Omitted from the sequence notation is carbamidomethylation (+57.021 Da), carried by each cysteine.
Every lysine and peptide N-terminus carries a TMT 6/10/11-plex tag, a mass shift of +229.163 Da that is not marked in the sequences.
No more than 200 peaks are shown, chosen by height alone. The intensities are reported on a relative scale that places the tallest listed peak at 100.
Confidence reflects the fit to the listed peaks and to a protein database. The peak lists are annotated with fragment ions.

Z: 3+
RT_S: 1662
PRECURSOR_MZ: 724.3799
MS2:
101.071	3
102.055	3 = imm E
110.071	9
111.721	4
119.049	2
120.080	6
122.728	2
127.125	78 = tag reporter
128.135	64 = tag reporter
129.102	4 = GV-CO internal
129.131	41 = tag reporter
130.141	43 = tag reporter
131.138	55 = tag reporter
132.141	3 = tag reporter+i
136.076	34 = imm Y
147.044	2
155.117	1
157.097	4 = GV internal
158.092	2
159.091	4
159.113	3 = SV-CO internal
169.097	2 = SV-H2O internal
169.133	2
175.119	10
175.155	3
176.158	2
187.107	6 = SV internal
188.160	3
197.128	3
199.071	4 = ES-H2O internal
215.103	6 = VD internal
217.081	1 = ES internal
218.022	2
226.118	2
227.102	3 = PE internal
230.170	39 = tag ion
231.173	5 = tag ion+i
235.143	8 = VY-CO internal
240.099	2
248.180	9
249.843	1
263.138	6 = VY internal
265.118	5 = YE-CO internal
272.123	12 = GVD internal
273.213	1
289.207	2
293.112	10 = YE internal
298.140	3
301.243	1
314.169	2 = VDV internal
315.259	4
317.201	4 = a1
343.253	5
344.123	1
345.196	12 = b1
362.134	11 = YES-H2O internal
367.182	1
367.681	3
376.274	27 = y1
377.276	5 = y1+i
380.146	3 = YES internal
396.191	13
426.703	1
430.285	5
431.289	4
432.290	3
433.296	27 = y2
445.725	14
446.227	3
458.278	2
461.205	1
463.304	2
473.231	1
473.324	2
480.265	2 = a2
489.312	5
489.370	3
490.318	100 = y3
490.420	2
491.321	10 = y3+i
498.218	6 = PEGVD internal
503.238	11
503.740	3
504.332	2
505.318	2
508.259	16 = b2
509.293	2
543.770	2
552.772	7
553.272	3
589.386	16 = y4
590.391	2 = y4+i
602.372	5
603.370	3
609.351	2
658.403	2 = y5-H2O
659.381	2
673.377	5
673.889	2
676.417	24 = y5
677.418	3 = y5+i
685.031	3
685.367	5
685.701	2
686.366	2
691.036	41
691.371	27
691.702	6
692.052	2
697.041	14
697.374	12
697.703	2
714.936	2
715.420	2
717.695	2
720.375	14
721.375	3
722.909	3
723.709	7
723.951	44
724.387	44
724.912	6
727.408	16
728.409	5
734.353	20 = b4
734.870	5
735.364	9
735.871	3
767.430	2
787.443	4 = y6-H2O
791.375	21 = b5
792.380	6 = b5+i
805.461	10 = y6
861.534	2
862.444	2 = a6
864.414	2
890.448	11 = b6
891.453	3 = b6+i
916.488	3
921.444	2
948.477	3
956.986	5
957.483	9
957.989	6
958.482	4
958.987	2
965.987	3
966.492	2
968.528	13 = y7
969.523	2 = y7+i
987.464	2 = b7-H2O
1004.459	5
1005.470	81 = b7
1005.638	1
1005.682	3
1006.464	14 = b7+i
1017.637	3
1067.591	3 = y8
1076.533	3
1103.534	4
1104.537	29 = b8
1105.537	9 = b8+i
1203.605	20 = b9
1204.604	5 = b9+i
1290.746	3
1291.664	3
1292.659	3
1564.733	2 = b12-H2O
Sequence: DYPEGVDVVYESVGGK [very high]
Modifications: only the fixed ones | Formula: C92[13C]8H153N19[15N]2O32 | Calculated monoisotopic mass: 2170.1200 Da | Error: -1.0 ppm | Share of listed intensity explained: 63% | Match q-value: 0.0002 | Protein: 15-oxoprostaglandin 13-reductase (ZADH2, A0A8V0X9H6) | Taxon: Gallus gallus | Measured neutral mass: 2170.118 Da | Order taken from the database: P3-E4

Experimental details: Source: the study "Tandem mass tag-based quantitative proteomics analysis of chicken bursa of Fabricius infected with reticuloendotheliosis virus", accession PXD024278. The sample under study is from Gallus gallus. Conditions of this sample: strain: specific-pathogen-free chicken; material: bursa of Fabricius; fraction: 5. Peptides were produced with trypsin as the protease. MS/MS on Q Exactive Plus, fragmentation by HCD.